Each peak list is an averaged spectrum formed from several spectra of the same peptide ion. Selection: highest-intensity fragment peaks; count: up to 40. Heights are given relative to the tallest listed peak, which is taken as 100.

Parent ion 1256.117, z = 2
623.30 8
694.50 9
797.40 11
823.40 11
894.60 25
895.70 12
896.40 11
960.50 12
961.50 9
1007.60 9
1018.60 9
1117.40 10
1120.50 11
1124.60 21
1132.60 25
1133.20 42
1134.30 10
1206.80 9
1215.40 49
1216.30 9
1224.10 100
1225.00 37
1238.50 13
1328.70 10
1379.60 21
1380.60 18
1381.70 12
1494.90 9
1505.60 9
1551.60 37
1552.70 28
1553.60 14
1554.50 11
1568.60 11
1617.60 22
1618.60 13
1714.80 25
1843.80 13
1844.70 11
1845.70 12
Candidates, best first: {"M[Oxidation]VHNGIEYGDMQLIAEAYSLLK": "very high"}
Molecular formula: C111H175N27O35S2
Theoretical neutral mass: 2510.2185 Da
Explained intensity: 52%
Cleavages seen: 12 of 21
Organism: Escherichia coli
Order taken from the database: M1-V2, H3-I6, M11-Q12, Y18-K22
Fragment assignments:
- y5, 623.30
- y6, 694.50
- b7, 797.40
- y7, 823.40
- y8, 894.60
- y8 M+1, 895.70
- b8, 960.50
- b8 M+1, 961.50
- y9, 1007.60
- y10, 1120.50
- b10, 1132.60
- y20++, 1133.20
- y12, 1379.60
- y12 M+1, 1380.60
- y13, 1494.90
- y14, 1551.60
- y14 M+1, 1552.70
- b14, 1617.60
- b14 M+1, 1618.60
- y15, 1714.80
- y16, 1843.80
- y16 M+1, 1844.70

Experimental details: The material is from Escherichia coli. Fragmented using CID. Expect fragment mass errors of up to 0.5 m/z.